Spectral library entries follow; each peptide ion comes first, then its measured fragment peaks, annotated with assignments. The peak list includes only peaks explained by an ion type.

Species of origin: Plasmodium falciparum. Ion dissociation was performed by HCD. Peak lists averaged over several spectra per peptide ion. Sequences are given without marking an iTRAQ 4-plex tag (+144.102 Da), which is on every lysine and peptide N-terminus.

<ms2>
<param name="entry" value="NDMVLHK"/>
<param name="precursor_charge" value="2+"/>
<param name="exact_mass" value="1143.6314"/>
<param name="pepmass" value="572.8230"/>
<m_z>110.072 145.109 231.157 259.153 291.216 374.180 410.264 428.275 477.226 505.221 541.359 563.820 564.311 576.295 604.290 640.428 717.374 771.470 826.437 854.435 886.498</m_z>
<intensity>255 315 32 134 999 447 66 605 63 346 391 87 71 88 448 153 228 160 32 43 93</intensity>
<ion>"immonium H" "whole tag" "a1" "b1" "y1" "b2" "y2-18" "y2" "a3" "b3" "y3" "p-18(2+)" "p-17(2+)" "a4" "b4" "y4" "b5" "y5" "a6" "b6" "y6"</ion>
</ms2>
Assignment confidence: 99%

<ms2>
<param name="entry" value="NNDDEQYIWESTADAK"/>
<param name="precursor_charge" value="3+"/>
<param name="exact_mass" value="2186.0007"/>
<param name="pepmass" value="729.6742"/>
<m_z>101.071 102.055 136.076 145.109 159.092 259.153 291.216 316.130 362.253 477.281 488.224 548.318 603.252 649.367 732.295 736.399 832.358 847.432 860.353 865.443 995.423 1023.418 1051.522 1136.502</m_z>
<intensity>59 95 848 192 697 56 618 122 999 297 194 235 370 159 257 362 77 66 787 168 98 487 173 219</intensity>
<ion>"immonium Q" "immonium E" "immonium Y" "whole tag" "immonium W" "b1" "y1" "int. WE" "y2" "y3" "b3" "y4" "b4" "y5" "b5" "y6" "a6" "y7-18" "b6" "y7" "a7" "b7" "y8" "b8"</ion>
</ms2>
Assignment confidence: 99%

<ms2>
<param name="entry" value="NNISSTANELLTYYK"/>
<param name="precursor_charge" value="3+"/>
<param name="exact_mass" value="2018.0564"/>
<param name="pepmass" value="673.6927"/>
<m_z>102.055 136.076 145.108 215.140 226.083 244.094 291.216 373.197 454.280 458.286 486.281 555.302 573.313 617.345 642.335 743.384 761.394 814.417 831.479 832.431 946.475 1075.518</m_z>
<intensity>147 375 207 98 128 176 999 200 795 115 363 103 174 315 105 173 97 112 187 89 136 203</intensity>
<ion>"immonium E" "immonium Y" "whole tag" "int. LT" "int. NE-18" "int. NE" "y1" "b2" "y2" "a3" "b3" "b4-18" "b4" "y3" "b5-18" "b6-18" "b6" "b7-18" "y5" "b7" "b8" "b9"</ion>
</ms2>
Assignment confidence: 99%

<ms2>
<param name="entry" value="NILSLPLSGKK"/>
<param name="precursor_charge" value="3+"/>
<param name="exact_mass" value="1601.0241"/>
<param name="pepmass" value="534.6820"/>
<m_z>145.109 259.152 291.215 354.237 372.236 457.326 459.305 485.320 515.847 528.683 554.342 559.364 563.412 572.352 615.905 620.433 627.395 667.426 672.449 707.466 820.549 917.602</m_z>
<intensity>184 172 380 145 165 53 999 158 131 51 351 170 95 212 208 174 69 188 60 400 105 412</intensity>
<ion>"whole tag" "b1" "y1" "y4(2+)" "b2" "a3" "y6(2+)" "b3" "y7(2+)" "p-18(3+)" "b4-18" "y8(2+)" "y2" "b4" "y9(2+)" "y3" "int. PLSGK" "b5-18" "y10(2+)" "y4" "y5" "y6"</ion>
</ms2>
Assignment confidence: 99%